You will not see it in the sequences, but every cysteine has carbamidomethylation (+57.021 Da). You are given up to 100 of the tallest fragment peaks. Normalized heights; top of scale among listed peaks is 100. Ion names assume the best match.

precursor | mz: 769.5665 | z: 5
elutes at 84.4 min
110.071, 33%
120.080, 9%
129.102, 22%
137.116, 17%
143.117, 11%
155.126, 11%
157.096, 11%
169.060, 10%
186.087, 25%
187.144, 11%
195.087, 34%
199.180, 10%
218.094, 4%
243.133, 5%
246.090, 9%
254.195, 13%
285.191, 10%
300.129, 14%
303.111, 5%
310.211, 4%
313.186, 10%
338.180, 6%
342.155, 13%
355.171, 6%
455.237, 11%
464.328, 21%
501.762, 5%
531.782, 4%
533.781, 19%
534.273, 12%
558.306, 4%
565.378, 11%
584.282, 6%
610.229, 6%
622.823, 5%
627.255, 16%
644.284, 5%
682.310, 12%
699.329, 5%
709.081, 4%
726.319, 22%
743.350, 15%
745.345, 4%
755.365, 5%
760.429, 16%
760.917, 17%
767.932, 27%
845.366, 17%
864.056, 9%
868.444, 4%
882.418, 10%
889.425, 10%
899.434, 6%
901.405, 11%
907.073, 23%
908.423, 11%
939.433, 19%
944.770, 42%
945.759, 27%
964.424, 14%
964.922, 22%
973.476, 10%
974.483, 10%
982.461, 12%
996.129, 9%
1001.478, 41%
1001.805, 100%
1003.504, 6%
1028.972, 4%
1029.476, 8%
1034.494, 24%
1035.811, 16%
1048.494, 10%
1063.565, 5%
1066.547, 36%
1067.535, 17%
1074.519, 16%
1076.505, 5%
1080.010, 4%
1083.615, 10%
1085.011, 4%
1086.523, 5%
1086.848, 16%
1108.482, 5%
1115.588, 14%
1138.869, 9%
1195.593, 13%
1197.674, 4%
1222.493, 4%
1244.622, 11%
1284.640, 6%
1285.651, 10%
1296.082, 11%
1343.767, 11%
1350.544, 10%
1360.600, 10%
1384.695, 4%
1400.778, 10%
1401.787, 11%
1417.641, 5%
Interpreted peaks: y2 +YR 338.180, y5 +TNE 682.310, y6 +Y 845.366, y9 +DFD 1222.493, y10 +Q 1350.544, y15^2+ 964.424, y17^2+ +LK 1085.011, y20^3+ +CNF 864.056, y21^3+ +E 907.073, y22^3+ +I 944.770, y23^3+ +I 982.461, y24^3+ +G 1001.478, y25^3+ +V 1034.494, y27^3+ +GV 1086.523, b2 +AN 186.087, b3 +N 300.129, b7 644.284, b8 +V 743.350, b10 +VG 899.434, y17-NH3^2+ 1076.505, b2-NH3 169.060, b7-NH3 627.255, b8-NH3 726.319, b10-NH3 882.418, int NMG 303.111, int GVGV 313.186, immonium H 110.071, immonium F 120.080, y15^2+ isotope 964.922, y24^3+ isotope 1001.805
Rank 1: ANNMGVGVVGIIECNFLKPTHNKQDFDYTNEYR (confidence 0.99)
Molecular formula: C168H255N47O53S2
Precursor mass error: -4.8 ppm
Intensity explained: 41%
Bond coverage: 17 of 32
Protein match: MORC family CW-type zinc finger protein 3 (MORC3, Q14149)
Measured neutral mass: 3842.796 Da
Order taken from the database: A1-N2, M4-V6, C14-F16, L17-K18, P19-K23, D25-D27, T29-E31, Y32-R33

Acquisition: Sampled organism(s): Homo sapiens. Digestion: trypsin. Fragmented using HCD.